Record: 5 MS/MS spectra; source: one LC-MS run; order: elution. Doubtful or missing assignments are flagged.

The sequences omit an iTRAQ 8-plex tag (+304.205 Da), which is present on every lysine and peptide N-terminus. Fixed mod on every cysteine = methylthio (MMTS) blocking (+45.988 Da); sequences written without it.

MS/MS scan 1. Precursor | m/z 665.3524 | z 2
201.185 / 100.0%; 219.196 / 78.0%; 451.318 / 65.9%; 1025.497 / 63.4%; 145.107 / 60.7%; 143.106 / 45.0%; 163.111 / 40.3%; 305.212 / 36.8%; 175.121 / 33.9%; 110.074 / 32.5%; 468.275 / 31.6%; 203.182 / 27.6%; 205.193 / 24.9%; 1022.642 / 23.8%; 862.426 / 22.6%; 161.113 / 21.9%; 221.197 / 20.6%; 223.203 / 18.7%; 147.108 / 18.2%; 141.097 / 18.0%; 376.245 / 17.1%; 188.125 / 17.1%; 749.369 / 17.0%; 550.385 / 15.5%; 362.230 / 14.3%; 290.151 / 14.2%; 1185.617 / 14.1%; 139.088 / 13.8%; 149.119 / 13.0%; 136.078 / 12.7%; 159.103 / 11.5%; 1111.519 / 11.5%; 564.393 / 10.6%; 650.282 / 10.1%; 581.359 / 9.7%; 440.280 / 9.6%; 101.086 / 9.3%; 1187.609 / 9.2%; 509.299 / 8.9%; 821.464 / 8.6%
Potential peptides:
1) YIVSGSEDR - 75%
2) another sequence or form - 25%
Peaks accounted for:
- 136.078: Imm-Y
- 175.121: y1
- 290.151: y2
- 305.212: whole tag
- 440.280: a1
- 468.275: b1
- 581.359: b2
- 650.282: y6
- 862.426: y8

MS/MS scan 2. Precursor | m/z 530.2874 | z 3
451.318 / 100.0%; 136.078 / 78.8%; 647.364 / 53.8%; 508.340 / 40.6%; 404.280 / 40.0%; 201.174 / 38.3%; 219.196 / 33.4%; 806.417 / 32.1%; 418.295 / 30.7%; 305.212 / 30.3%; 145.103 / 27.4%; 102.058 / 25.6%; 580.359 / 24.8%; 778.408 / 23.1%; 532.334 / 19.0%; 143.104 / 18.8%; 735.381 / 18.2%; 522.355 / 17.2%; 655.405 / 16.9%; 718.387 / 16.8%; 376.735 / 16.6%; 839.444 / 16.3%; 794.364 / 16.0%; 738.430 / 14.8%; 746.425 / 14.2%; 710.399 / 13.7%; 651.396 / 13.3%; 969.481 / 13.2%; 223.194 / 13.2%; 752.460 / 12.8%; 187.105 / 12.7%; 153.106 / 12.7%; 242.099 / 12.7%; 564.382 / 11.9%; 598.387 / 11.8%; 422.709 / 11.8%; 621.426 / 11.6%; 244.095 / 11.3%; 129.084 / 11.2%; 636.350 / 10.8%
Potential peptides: not identified

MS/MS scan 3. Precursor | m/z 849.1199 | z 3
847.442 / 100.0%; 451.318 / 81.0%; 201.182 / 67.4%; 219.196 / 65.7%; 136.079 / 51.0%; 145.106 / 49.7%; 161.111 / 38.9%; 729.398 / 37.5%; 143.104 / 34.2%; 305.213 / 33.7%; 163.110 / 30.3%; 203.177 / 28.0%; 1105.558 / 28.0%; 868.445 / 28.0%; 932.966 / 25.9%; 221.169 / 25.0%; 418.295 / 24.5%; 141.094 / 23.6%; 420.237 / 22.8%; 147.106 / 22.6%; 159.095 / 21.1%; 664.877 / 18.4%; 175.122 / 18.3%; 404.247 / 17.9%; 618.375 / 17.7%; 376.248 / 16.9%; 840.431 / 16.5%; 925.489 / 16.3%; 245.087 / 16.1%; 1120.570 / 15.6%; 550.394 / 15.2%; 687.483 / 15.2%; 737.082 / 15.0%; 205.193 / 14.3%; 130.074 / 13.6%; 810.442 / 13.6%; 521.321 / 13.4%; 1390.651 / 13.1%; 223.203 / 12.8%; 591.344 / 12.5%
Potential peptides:
1) RLLPEQGTEEYDEMVK - 99%
Modified residues: only the fixed ones
Peaks accounted for:
- 305.213: whole tag
- 451.318: y1
- 521.321: b6++
- 664.877: b9++
- 687.483: b3
- 729.398: b10++
- 868.445: b12++
- 925.489: y5
- 932.966: b13++

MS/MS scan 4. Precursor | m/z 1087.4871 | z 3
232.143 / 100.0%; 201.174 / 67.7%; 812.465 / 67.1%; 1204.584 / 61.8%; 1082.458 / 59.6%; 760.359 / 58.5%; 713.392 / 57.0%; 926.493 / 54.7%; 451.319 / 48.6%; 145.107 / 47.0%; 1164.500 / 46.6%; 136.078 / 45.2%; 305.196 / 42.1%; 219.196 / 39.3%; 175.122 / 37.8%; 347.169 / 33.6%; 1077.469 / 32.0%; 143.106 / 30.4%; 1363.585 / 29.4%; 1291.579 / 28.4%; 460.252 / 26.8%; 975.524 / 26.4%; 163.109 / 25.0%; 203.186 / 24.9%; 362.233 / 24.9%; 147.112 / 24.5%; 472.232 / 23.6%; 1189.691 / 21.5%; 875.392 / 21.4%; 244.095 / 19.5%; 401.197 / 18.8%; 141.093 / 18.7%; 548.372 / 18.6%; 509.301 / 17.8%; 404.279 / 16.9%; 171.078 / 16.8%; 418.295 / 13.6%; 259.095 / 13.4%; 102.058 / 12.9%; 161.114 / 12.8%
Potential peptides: no peptide assigned

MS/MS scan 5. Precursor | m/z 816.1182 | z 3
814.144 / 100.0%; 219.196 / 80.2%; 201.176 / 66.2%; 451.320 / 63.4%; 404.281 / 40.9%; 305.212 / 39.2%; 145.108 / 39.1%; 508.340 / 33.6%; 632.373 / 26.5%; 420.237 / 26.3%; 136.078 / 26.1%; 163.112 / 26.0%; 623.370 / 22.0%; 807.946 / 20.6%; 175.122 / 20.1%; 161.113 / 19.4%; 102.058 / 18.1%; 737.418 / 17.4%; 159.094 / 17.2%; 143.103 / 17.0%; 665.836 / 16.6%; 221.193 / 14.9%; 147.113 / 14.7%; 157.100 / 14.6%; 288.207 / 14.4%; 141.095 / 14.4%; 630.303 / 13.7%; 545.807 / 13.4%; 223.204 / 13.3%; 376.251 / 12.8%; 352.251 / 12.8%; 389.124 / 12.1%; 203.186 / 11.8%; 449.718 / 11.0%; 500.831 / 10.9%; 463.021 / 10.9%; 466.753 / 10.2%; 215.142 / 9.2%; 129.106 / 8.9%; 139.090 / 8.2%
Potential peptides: none found

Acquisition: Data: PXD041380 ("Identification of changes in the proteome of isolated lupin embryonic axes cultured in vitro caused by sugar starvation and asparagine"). Species listed for the study: Lupinus albus and Lupinus mutabilis. Axes ground in liquid nitrogen, Tris buffer extraction, TCA/acetone precipitation, FASP digestion, iTRAQ 8plex labelling, pooled, high-pH reversed-phase fractionation (25 fractions), LC-MS/MS on Q Exactive. Recorded for this sample: material: embryonic axes; time: 96 h in vitro culture; medium: Heller medium. The proteins had been digested by trypsin. The spectra were recorded on Q Exactive.